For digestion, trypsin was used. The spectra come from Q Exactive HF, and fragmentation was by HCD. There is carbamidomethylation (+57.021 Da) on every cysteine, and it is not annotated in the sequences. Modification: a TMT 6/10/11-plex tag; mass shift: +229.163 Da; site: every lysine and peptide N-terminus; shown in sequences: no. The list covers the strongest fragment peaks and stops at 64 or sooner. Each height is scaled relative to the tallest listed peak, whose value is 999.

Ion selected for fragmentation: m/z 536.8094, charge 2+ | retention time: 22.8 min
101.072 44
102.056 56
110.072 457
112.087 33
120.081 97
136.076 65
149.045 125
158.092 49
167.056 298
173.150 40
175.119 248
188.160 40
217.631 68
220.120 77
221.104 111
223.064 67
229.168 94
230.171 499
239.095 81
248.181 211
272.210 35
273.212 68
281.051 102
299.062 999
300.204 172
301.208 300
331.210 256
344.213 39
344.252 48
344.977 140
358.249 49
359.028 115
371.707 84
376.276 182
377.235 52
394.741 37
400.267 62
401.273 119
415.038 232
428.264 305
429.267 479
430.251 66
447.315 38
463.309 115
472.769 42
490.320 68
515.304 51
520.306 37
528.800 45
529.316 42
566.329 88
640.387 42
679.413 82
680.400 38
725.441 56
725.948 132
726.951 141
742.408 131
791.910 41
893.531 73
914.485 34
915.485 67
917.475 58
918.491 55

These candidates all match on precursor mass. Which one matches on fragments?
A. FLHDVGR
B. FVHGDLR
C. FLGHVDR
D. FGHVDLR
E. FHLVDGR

Option A, FLHDVGR. Matches among the b and y ions: 6 for A, 2 for B, 3 for C, 2 for D and 2 for E.

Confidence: probable, 95%
Interpreted peaks: {"230.171": "tag ion", "110.072": "imm. H", "331.210": "y3", "175.119": "y1", "742.408": "b4", "120.081": "imm. F", "371.707": "b4++", "490.320": "b2", "377.235": "b1", "158.092": "y1-NH3", "112.087": "imm. R-NH3"}